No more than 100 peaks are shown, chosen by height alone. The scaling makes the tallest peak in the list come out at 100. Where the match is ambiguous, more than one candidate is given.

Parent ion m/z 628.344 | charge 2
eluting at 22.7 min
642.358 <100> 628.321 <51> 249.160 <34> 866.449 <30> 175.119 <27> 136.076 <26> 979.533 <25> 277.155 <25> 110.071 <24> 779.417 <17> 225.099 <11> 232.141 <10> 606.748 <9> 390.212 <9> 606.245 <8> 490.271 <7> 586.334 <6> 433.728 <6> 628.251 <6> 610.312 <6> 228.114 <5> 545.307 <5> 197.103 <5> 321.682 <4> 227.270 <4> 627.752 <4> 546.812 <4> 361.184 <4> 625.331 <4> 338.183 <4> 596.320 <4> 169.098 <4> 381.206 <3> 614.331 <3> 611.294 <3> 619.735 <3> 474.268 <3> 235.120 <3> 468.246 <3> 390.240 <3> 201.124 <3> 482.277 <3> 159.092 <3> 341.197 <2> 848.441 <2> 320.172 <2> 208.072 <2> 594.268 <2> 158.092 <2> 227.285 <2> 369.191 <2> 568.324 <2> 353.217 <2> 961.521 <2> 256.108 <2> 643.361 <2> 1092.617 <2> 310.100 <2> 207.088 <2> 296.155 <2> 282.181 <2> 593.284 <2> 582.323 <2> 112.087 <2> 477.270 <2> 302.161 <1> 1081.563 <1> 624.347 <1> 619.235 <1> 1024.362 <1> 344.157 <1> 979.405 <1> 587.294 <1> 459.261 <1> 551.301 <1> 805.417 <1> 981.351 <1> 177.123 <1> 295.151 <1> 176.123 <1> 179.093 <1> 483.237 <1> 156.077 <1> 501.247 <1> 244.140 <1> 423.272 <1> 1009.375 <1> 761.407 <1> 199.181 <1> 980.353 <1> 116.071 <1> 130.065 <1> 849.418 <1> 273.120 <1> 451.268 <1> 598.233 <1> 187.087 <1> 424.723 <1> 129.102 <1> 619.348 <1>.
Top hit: YLLSHPAIADR
Posterior probability: 99%
Alternatives: -
PTMs: none | Theoretical neutral mass: 1254.6721 Da | Matched intensity: 72% | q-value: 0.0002 | Cleavage: one end was not made by the enzyme | Order taken from the database: A9-D10
Assignments: 642.358 (y6) | 249.160 (a2) | 866.449 (y8) | 175.119 (y1) | 136.076 (immonium Y) | 979.533 (y9) | 277.155 (b2) | 110.071 (immonium H) | 779.417 (y7) | 225.099 (internal SH) | 390.212 (y7++) | 490.271 (y9++) | 586.334 (a5) | 433.728 (y8++) | 545.307 (y5) | 197.103 (internal SH-CO) | 321.682 (y6++) | 546.812 (y10++) | 361.184 (y3) | 625.331 (y6-NH3) | 338.183 (internal LSH) | 596.320 (b5-H2O) | 169.098 (internal PA) | 381.206 (y7-H2O++) | 614.331 (b5) | 474.268 (y4) | 235.120 (internal HP) | 468.246 (internal PAIAD) | 390.240 (b3) | 201.124 (internal LS) | 848.441 (y8-H2O) | 320.172 (internal LSH-H2O) | 158.092 (y1-NH3) | 353.217 (internal PAIA) | 961.521 (y9-H2O) | 643.361 (y6 iso1) | 1092.617 (y10) | 207.088 (internal SH-H2O) | 282.181 (internal PAI) | 112.087 (immonium R-NH3) | 477.270 (b4) | 1081.563 (b10) | 624.347 (y6-H2O) | 344.157 (y3-NH3) | 459.261 (b4-H2O) | 176.123 (y1 iso1) | 761.407 (y7-H2O) | 849.418 (y8-NH3) | 273.120 (y2-NH3) | 451.268 (internal LLSH) | 424.723 (y8-H2O++)

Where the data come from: Proteolysis was carried out with trypsin. MS2 fragmentation method: HCD.